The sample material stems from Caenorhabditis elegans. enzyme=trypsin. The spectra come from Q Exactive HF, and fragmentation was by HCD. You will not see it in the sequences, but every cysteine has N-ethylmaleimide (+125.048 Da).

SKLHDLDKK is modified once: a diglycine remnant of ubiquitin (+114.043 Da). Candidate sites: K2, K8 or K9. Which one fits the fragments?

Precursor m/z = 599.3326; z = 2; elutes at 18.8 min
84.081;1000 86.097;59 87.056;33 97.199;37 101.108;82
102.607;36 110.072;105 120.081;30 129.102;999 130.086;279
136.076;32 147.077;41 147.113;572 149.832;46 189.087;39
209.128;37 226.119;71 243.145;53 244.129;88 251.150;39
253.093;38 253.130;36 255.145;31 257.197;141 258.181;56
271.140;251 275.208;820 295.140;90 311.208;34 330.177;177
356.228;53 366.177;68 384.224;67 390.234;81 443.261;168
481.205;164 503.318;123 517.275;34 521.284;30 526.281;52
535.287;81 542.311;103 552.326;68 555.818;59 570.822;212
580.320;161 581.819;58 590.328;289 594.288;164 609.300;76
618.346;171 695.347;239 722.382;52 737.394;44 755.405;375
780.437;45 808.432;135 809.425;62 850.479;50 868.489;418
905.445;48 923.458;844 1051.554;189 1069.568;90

A modification at K2 accounts for y2 at 275.208, y7 at 868.489 and b7 at 923.458, whereas one at K8 does not. Looking at y1 at 147.113, y2 at 275.208 and b7 at 923.458, the match is with K2, not with K9. site: K2 | peptide: SK[+114.0429]LHDLDKK.

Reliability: 0.99
Labelled peaks: [(84.08, "K-NH3 immonium"), (86.10, "L/I immonium"), (101.11, "K immonium"), (110.07, "H immonium"), (129.10, "y1-H2O"), (130.09, "y1-NH3"), (147.11, "y1"), (244.13, "DK internal"), (251.15, "LH internal"), (253.09, "HD internal"), (257.20, "y2-H2O"), (258.18, "y2-NH3"), (275.21, "y2"), (330.18, "b2"), (356.23, "K[+114.0429]L internal"), (366.18, "LHD internal"), (390.23, "y3"), (443.26, "b3"), (481.21, "HDLD internal"), (503.32, "y4"), (517.28, "b8-H2O(2+)"), (526.28, "b8(2+)"), (552.33, "a4"), (555.82, "y8(2+)"), (580.32, "b4"), (590.33, "p-H2O(2+)"), (618.35, "y5"), (695.35, "b5"), (737.39, "y6-H2O"), (755.41, "y6"), (780.44, "a6"), (808.43, "b6"), (850.48, "y7-H2O"), (868.49, "y7"), (905.45, "b7-H2O"), (923.46, "b7"), (1051.55, "b8")]